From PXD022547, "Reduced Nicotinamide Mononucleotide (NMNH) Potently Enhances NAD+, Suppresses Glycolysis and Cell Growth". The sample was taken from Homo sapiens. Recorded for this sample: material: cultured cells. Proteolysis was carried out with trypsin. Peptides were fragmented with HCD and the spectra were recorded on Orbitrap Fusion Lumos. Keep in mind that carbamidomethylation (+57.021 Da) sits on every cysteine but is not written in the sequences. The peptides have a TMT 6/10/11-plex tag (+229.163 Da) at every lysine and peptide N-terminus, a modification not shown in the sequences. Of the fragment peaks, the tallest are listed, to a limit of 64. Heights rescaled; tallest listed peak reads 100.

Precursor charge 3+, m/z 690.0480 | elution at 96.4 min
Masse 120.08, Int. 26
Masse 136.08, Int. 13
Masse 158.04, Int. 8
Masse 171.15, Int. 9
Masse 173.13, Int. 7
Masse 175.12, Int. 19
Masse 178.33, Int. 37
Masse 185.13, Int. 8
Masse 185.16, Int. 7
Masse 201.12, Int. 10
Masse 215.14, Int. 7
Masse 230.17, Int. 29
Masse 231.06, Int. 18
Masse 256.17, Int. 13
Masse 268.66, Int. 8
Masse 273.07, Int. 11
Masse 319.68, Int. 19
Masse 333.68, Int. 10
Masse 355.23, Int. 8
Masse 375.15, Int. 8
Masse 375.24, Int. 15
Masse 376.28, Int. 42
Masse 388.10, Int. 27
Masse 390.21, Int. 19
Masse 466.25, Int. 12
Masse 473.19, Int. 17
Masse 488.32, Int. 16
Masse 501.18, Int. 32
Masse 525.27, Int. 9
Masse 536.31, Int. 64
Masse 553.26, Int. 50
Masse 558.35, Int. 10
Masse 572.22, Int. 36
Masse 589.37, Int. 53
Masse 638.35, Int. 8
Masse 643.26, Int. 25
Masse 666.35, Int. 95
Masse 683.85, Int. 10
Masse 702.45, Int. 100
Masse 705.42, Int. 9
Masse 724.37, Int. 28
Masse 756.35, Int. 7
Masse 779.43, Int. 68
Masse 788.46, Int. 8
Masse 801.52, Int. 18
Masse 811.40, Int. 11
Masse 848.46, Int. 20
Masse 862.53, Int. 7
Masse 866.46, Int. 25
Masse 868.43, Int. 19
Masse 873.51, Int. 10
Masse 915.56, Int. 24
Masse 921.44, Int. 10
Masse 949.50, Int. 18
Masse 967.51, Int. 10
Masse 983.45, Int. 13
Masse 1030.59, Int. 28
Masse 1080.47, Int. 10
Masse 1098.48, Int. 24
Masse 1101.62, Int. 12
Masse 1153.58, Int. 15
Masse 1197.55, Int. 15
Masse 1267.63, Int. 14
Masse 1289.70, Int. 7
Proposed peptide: CYILSTADNVLTLSLR (secure)
Modified residues: only the fixed ones | Elemental formula: C88[13C]4H155N22[15N]O28S | Theoretical neutral mass: 2067.1237 Da | Error: -0.7 ppm | Intensity explained: 52% | Backbone bonds with an ion: 13 of 15 | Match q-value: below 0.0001 | Species: Homo sapiens | Stretches of unproven order: C1-Y2, S14-L15
Assignments:
Masse 120.08, Int. 26 "?"
Masse 136.08, Int. 13 "imm Y"
Masse 158.04, Int. 8 "?"
Masse 171.15, Int. 9 "?"
Masse 173.13, Int. 7 "LS-CO internal"
Masse 175.12, Int. 19 "y1"
Masse 178.33, Int. 37 "?"
Masse 185.13, Int. 8 "?"
Masse 185.16, Int. 7 "?"
Masse 201.12, Int. 10 "LS internal"
Masse 215.14, Int. 7 "LT internal"
Masse 230.17, Int. 29 "intact tag"
Masse 231.06, Int. 18 "?"
Masse 256.17, Int. 13 "?"
Masse 268.66, Int. 8 "?"
Masse 273.07, Int. 11 "?"
Masse 319.68, Int. 19 "?"
Masse 333.68, Int. 10 "?"
Masse 355.23, Int. 8 "?"
Masse 375.15, Int. 8 "STAD internal"
Masse 375.24, Int. 15 "y3"
Masse 376.28, Int. 42 "?"
Masse 388.10, Int. 27 "?"
Masse 390.21, Int. 19 "?"
Masse 466.25, Int. 12 "?"
Masse 473.19, Int. 17 "?"
Masse 488.32, Int. 16 "y4"
Masse 501.18, Int. 32 "?"
Masse 525.27, Int. 9 "a2"
Masse 536.31, Int. 64 "?"
Masse 553.26, Int. 50 "b2"
Masse 558.35, Int. 10 "?"
Masse 572.22, Int. 36 "?"
Masse 589.37, Int. 53 "y5"
Masse 638.35, Int. 8 "a3"
Masse 643.26, Int. 25 "?"
Masse 666.35, Int. 95 "b3"
Masse 683.85, Int. 10 "?"
Masse 702.45, Int. 100 "y6"
Masse 705.42, Int. 9 "?"
Masse 724.37, Int. 28 "?"
Masse 756.35, Int. 7 "?"
Masse 779.43, Int. 68 "b4"
Masse 788.46, Int. 8 "?"
Masse 801.52, Int. 18 "y7"
Masse 811.40, Int. 11 "?"
Masse 848.46, Int. 20 "b5-H2O"
Masse 862.53, Int. 7 "?"
Masse 866.46, Int. 25 "b5"
Masse 868.43, Int. 19 "?"
Masse 873.51, Int. 10 "?"
Masse 915.56, Int. 24 "y8"
Masse 921.44, Int. 10 "?"
Masse 949.50, Int. 18 "b6-H2O"
Masse 967.51, Int. 10 "b6"
Masse 983.45, Int. 13 "?"
Masse 1030.59, Int. 28 "y9"
Masse 1080.47, Int. 10 "?"
Masse 1098.48, Int. 24 "?"
Masse 1101.62, Int. 12 "y10"
Masse 1153.58, Int. 15 "b8"
Masse 1197.55, Int. 15 "?"
Masse 1267.63, Int. 14 "b9"
Masse 1289.70, Int. 7 "y12"